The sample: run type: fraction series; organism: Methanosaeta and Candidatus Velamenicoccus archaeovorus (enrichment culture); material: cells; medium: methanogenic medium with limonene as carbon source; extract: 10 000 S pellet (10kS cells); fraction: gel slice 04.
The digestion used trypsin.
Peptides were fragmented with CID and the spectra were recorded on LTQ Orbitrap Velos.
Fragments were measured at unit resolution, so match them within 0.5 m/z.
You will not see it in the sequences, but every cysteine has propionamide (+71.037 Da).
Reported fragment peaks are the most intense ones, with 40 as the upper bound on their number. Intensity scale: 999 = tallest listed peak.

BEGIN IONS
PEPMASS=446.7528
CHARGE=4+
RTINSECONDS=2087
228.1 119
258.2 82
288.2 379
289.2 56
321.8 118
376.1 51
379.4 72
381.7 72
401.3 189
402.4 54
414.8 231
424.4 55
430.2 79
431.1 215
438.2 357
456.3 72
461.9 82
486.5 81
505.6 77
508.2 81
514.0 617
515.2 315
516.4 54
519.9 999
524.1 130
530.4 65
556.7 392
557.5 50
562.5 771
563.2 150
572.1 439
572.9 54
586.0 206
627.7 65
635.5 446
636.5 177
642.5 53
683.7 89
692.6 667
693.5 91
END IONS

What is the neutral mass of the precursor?
Applying (m/z − 1.00728) × 4 yields 1782.982 Da.

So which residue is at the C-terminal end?
Arginine, symbol R.

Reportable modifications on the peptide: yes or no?
No, there is none to report.

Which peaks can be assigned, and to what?
288.2 -> y2 +IR; 401.3 -> y3 +I; 258.2 -> y4(2+) +N; 572.1 -> y10(2+); 519.9 -> y14(3+); 562.5 -> y15(3+) +K; 228.1 -> b2 +VK; 321.8 -> b6(2+); 379.4 -> b7(2+) +D; 508.2 -> b9(2+) +EK; 586.0 -> b11(2+) +VG; 635.5 -> b12(2+) +V; 692.6 -> b13(2+) +N; 402.4 -> y3 isotope

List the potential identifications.
VKVGEEDEKVGVNIIR
Certainty: secure
Alternatives: none in contention